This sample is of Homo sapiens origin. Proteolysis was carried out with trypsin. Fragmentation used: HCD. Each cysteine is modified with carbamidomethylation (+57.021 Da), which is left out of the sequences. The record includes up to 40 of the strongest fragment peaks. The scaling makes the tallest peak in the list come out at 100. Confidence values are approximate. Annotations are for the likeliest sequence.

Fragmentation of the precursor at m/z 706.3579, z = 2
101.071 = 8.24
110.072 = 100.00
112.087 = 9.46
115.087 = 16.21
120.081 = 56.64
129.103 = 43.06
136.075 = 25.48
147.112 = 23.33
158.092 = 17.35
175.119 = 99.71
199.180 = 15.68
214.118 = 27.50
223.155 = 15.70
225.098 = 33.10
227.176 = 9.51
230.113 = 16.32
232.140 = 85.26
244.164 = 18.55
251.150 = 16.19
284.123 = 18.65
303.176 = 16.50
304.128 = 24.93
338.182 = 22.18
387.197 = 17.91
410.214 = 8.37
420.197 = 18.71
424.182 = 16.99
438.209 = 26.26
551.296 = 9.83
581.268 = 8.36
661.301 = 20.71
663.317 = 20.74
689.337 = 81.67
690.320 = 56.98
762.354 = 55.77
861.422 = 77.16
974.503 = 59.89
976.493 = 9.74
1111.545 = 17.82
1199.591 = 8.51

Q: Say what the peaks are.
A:
y1	175.119
y2	232.140
y5	661.301
y6	762.354
y7	861.422
y8	974.503
b2	214.118
b4	438.209
b5	551.296
y1-NH3	158.092
b4-H2O	420.197
a4	410.214
int(HL-CO)	223.155
int(SH)	225.098
int(HL)	251.150
int(SHL)	338.182
imm. Q	101.071
imm. H	110.072
imm. R-NH3	112.087

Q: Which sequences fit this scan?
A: (+43.01)-AVSHLVTWQDGR, 0.99